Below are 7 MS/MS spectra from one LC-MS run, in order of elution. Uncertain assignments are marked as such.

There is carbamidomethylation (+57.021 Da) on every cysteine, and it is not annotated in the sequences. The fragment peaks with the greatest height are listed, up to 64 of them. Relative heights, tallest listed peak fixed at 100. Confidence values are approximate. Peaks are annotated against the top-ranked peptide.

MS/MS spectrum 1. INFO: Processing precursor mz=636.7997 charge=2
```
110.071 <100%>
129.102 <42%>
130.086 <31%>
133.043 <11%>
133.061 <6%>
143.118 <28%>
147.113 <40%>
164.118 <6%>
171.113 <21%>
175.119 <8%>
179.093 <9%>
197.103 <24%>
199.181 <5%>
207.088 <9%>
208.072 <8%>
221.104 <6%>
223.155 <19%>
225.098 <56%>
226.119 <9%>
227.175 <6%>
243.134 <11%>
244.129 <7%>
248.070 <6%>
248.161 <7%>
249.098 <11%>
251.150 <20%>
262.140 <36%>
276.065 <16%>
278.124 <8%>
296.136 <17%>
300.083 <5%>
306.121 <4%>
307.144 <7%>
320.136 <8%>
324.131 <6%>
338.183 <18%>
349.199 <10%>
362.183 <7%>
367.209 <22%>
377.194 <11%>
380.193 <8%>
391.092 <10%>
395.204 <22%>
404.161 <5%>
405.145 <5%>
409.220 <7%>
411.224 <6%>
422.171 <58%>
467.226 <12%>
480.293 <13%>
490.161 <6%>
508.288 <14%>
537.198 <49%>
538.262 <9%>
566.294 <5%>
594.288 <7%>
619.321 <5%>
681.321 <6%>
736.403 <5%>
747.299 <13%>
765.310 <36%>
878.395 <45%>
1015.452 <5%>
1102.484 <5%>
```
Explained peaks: y1 +K at 147.113, y2 +D at 262.140, y3 +C at 422.171, y4 +N(deam) at 537.198, y6 +EV at 765.310, y7 +L at 878.395, y8 +H at 1015.452, y9 +S at 1102.484, b2 +VA at 171.113, b4 +SH at 395.204, b5 +L at 508.288, b7 +EV at 736.403, y1-H2O at 129.102, y1-NH3 at 130.086, y2-H2O at 244.129, y3-H2O at 404.161, y3-NH3 at 405.145, y6-H2O at 747.299, b4-H2O at 377.194, b6-H2O at 619.321, a2 at 143.118, a4 at 367.209, a5 at 480.293, int. SH-CO at 197.103, int. SH-H2O at 207.088, int. HL-CO at 223.155, int. SH at 225.098, int. LE at 243.134, int. N(deam)C-CO at 248.070, int. HL at 251.150, int. N(deam)C at 276.065, int. ASH-H2O at 278.124, int. ASH at 296.136, int. SHL at 338.183, int. HLE-H2O at 362.183, int. HLE at 380.193, int. N(deam)CD at 391.092, int. ASHL at 409.220, int. SHLE at 467.226, int. VN(deam)CD at 490.161, immonium H at 110.071, immonium C(cam) at 133.043
Peptide matches:
1. VASHLEVN(deam)CDK (0.99)
Formula: C52H85N15O20S | Taxon: Homo sapiens

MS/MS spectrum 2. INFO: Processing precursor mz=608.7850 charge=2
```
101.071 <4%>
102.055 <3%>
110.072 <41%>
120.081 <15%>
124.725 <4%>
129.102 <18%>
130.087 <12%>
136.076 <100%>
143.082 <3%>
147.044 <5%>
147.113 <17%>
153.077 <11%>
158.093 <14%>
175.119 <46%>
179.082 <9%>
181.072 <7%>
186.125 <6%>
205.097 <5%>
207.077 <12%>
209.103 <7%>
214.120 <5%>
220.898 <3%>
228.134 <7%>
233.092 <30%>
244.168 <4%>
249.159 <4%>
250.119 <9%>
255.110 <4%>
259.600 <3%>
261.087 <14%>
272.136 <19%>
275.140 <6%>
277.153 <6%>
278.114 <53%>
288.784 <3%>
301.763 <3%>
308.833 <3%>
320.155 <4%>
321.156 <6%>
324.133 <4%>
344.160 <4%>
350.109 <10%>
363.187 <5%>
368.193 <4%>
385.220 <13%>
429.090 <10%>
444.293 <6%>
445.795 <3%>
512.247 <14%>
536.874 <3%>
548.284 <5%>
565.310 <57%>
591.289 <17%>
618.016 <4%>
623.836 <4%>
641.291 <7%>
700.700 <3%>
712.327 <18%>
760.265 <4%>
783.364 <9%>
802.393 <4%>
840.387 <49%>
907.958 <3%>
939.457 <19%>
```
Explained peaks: y1 +R at 175.119, y4 +SSY at 512.247, y5 +E at 641.291, y6 +A at 712.327, y7 +A at 783.364, y8 +G at 840.387, y9 +V at 939.457, b2 +YN at 278.114, y1-NH3 at 158.093, y2-NH3 at 321.156, b2-NH3 at 261.087, a2 at 250.119, int. AA at 143.082, int. NV-CO at 186.125, int. NV at 214.120, int. VGA at 228.134, immonium E at 102.055, immonium Y at 136.076
Peptide matches:
1. YNVGAAESSYR (0.99)
Formula: C52H77N15O19 | Taxon: Homo sapiens

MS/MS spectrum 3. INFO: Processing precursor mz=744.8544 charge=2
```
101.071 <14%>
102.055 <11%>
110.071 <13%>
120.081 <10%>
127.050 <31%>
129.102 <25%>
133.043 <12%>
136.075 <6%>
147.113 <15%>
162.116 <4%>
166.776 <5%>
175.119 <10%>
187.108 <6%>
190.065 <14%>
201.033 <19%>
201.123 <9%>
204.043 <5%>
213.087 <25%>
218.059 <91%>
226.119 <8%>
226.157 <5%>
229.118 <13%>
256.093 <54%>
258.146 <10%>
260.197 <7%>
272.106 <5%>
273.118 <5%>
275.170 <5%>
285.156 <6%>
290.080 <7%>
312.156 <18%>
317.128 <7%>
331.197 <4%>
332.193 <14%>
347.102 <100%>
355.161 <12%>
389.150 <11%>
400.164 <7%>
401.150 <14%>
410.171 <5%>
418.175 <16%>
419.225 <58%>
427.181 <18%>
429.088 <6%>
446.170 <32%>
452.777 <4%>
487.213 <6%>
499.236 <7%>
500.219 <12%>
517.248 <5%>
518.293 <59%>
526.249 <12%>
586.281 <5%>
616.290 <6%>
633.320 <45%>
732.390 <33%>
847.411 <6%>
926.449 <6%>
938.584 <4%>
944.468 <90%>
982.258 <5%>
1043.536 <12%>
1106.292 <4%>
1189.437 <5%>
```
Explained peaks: y1 +K at 147.113, y2 +Q at 275.170, y3 +G at 332.193, y4 +S at 419.225, y5 +V at 518.293, y6 +N(deam) at 633.320, y7 +V at 732.390, y8 +D at 847.411, y9 +P at 944.468, y10 +V at 1043.536, b2 +GC at 218.059, b3 +E at 347.102, b4 +V at 446.170, y1-H2O at 129.102, y2-NH3 at 258.146, y6-NH3 at 616.290, y9-H2O at 926.449, a2 at 190.065, a4 at 418.175, int. VS at 187.108, int. EV-CO at 201.123, int. PD at 213.087, int. EV at 229.118, int. SGQ at 273.118, int. CE at 290.080, int. VPD at 312.156, int. CEV at 389.150, int. PDVN(deam) at 427.181, int. PDVN(deam)V at 526.249, immonium Q at 101.071, immonium E at 102.055, immonium C(cam) at 133.043
Peptide matches:
1. GCEVVPDVN(deam)VSGQK (0.99)
Formula: C61H101N17O24S | Taxon: Homo sapiens

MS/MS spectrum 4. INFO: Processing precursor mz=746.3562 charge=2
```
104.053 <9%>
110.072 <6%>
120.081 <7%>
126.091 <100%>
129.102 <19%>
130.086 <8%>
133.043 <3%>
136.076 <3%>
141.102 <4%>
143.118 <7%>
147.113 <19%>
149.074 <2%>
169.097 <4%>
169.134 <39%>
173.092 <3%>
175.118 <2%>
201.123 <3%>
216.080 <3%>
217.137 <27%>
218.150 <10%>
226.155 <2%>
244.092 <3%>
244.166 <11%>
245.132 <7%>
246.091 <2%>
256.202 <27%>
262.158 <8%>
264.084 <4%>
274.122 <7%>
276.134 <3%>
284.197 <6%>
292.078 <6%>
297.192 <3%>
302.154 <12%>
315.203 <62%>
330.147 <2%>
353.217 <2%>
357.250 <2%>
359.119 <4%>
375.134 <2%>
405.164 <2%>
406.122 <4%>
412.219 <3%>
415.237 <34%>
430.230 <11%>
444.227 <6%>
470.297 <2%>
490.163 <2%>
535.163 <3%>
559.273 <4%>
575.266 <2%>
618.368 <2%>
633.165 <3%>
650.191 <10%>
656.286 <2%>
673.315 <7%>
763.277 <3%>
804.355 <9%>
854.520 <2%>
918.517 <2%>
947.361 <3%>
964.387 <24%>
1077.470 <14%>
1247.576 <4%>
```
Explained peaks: y1 +K at 147.113, y2 +A at 218.150, y3 +P at 315.203, y4 +D at 430.230, y5 +E at 559.273, y6 +N at 673.315, y7 +M at 804.355, y8 +C at 964.387, y9 +I at 1077.470, y10 +K(ac) at 1247.576, b2 +LM at 245.132, b3 +K(ac) at 415.237, y1-H2O at 129.102, y1-NH3 at 130.086, y2-NH3 at 201.123, y3-H2O at 297.192, y4-H2O at 412.219, y6-NH3 at 656.286, y8-NH3 at 947.361, a2 at 217.137, int. PA-CO at 141.102, int. PA at 169.097, int. NE at 244.092, int. MN at 246.091, int. K(ac)I-CO at 256.202, int. CM-CO at 264.084, int. IC at 274.122, int. K(ac)I at 284.197, int. CM at 292.078, int. MK(ac) at 302.154, int. NED at 359.119, int. MNE at 375.134, int. ICM at 405.164, int. CMN at 406.122, int. K(ac)IC at 444.227, int. MNED at 490.163, int. CMNE at 535.163, int. MK(ac)IC at 575.266, immonium M at 104.053, immonium K(ac)-NH3 at 126.091, immonium C(cam) at 133.043, immonium K(ac) at 143.118
Peptide matches:
1. LMK(ac)ICMNEDPAK (0.75)
2. (ac)-LMKICMNEDPAK (0.20)
Taxon: Homo sapiens

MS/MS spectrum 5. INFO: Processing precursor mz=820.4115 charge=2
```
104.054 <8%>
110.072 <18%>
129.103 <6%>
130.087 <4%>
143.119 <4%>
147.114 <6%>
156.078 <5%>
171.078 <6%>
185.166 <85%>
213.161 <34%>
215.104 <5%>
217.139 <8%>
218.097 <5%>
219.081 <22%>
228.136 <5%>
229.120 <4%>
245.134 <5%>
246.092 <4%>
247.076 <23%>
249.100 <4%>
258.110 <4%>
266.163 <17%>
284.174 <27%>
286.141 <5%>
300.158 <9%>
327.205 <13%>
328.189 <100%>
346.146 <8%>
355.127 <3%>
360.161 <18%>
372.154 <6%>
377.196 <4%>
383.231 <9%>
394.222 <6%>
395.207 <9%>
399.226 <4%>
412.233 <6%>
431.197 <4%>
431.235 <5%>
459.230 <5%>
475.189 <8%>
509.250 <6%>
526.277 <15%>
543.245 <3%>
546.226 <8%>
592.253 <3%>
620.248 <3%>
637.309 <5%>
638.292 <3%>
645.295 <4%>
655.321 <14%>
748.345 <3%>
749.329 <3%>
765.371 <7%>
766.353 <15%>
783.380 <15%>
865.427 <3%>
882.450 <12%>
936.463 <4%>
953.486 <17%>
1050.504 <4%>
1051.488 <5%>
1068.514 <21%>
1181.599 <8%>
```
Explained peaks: y1 +K at 147.114, y2 +H at 284.174, y3 +Q at 412.233, y4 +N at 526.277, y5 +E at 655.321, y6 +Q at 783.380, y7 +V at 882.450, y8 +A at 953.486, y9 +D at 1068.514, y10 +L at 1181.599, b2 +LV at 213.161, b3 +N(deam) at 328.189, b4 +M at 459.230, y1-H2O at 129.103, y1-NH3 at 130.087, y2-H2O at 266.163, y3-H2O at 394.222, y3-NH3 at 395.207, y4-NH3 at 509.250, y5-H2O at 637.309, y5-NH3 at 638.292, y6-H2O at 765.371, y6-NH3 at 766.353, y7-NH3 at 865.427, y8-NH3 at 936.463, y9-H2O at 1050.504, y9-NH3 at 1051.488, a2 at 185.166, a4 at 431.235, int. VN(deam) at 215.104, int. ML-CO at 217.139, int. N(deam)M-CO at 219.081, int. VQ at 228.136, int. LD at 229.120, int. ML at 245.134, int. N(deam)M at 247.076, int. QE at 258.110, int. DAV at 286.141, int. LDA at 300.158, int. VN(deam)M at 346.146, int. N(deam)ML at 360.161, int. QEN at 372.154, int. LDAV at 399.226, int. MLDA at 431.197, int. N(deam)MLD at 475.189, immonium M at 104.054, immonium H at 110.072
Peptide matches:
1. LVN(deam)MLDAVQENQHK (0.99)
Formula: C69H114N20O24S | Taxon: Homo sapiens

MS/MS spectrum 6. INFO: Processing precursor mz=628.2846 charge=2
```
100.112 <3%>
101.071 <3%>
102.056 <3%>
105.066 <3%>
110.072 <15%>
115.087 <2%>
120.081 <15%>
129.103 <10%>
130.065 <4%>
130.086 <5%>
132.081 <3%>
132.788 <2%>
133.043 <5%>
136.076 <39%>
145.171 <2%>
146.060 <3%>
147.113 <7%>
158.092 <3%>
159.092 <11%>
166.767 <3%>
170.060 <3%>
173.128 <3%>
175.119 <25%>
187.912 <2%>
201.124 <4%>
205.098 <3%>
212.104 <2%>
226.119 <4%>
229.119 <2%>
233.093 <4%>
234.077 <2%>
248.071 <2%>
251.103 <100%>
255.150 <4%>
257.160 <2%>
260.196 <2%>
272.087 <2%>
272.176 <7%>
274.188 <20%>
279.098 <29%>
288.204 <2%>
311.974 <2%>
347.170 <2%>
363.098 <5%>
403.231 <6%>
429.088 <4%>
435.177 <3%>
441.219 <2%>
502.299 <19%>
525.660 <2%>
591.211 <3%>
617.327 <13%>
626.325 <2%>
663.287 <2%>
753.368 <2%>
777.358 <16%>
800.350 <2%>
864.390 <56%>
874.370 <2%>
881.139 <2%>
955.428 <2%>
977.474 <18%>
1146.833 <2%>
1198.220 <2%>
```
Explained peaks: y1 +R at 175.119, y2 +V at 274.188, y3 +E at 403.231, y4 +V at 502.299, y5 +D at 617.327, y6 +C at 777.358, y7 +S at 864.390, y8 +L at 977.474, b2 +N(deam)Y at 279.098, y1-NH3 at 158.092, y2-NH3 at 257.160, a2 at 251.103, int. LS-CO at 173.128, int. LS at 201.124, int. VE at 229.119, int. SC at 248.071, int. SCD at 363.098, immonium E at 102.056, immonium C(cam) at 133.043, immonium Y at 136.076
Peptide matches:
1. N(deam)YLSCDVEVR (0.99)
Formula: C52H82N14O20S | Taxon: Homo sapiens

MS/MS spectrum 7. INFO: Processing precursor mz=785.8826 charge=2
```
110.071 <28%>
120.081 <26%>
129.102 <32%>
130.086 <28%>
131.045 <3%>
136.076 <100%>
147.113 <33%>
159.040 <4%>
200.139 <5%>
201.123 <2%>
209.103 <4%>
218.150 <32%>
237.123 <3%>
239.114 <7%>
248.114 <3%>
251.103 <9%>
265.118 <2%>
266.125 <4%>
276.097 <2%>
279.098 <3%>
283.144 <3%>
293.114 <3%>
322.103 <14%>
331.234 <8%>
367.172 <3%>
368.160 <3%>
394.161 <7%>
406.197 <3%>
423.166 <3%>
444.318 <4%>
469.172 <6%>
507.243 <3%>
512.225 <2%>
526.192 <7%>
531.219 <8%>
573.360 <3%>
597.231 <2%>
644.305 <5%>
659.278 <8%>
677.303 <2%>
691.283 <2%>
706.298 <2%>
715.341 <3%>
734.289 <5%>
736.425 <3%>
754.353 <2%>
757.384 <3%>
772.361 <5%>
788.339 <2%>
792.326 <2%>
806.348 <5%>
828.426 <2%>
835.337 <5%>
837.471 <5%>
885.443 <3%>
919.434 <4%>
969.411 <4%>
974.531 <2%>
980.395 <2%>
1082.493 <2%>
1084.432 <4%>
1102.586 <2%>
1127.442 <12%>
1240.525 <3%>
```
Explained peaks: y1 +K at 147.113, y2 +A at 218.150, y3 +L at 331.234, y4 +L at 444.318, y5 +E at 573.360, y6 +Y at 736.425, y7 +T at 837.471, y8 +H at 974.531, y10 +GA at 1102.586, b1 +(carb)-D at 159.040, b2 +Y at 322.103, b3 +F at 469.172, b4 +G at 526.192, b5 +A at 597.231, b6 +H at 734.289, b7 +T at 835.337, b9 +YE at 1127.442, b10 +L at 1240.525, b11^2 +L at 677.303, y1-H2O at 129.102, y1-NH3 at 130.086, y2-H2O at 200.139, y2-NH3 at 201.123, b8-H2O at 980.395, a1 at 131.045, a6 at 706.298, int. AH at 209.103, int. TY-CO at 237.123, int. HT at 239.114, int. TY at 265.118, int. GAH at 266.125, int. YE at 293.114, int. GAHT at 367.172, int. YFG at 368.160, int. TYE at 394.161, int. YEL at 406.197, int. TYEL at 507.243, int. HTYE at 531.219, immonium H at 110.071, immonium F at 120.081, immonium Y at 136.076
Peptide matches:
1. (carb)-DYFGAHTYELLAK (0.99)
Formula: C73H103N17O22 | Taxon: Homo sapiens

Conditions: The analysed material came from Homo sapiens. Conditions of this sample: clinical group: histologically normal; time: adult; material: platelets; extract: basic reversed-phase peptide fractionation; method: basic reversed-phase fractionation, LTQ Orbitrap Velos; fraction: 25. Digest: trypsin. These are HCD spectra.